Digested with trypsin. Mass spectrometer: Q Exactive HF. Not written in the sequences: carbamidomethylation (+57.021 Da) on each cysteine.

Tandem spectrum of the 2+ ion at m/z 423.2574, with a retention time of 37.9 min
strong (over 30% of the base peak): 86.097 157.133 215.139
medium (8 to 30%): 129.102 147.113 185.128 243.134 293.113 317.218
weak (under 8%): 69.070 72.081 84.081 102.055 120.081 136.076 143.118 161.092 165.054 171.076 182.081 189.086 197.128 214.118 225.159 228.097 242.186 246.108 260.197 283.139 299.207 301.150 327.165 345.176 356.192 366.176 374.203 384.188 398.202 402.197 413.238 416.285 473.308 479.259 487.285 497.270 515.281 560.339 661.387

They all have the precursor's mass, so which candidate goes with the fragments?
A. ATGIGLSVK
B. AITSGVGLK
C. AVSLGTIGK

Choice B (AITSGVGLK). Matches (b and y ions) = 1 for A, 8 for B and 2 for C.

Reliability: almost certain, 99%
Peak identities:
86.097 imm L/I
157.133 a2
215.139 int. IT
317.218 y3
147.113 y1
185.128 b2
129.102 y1-H2O
228.097 int. TSG-H2O
661.387 y7
473.308 y5
560.339 y6
246.108 int. TSG
260.197 y2
72.081 imm V
416.285 y4
84.081 imm K-NH3
214.118 int. GVG
301.150 int. SGVG
171.076 int. TS-H2O
161.092 int. TS-CO
189.086 int. TS
197.128 int. IT-H2O
299.207 y3-H2O
242.186 y2-H2O
345.176 int. TSGV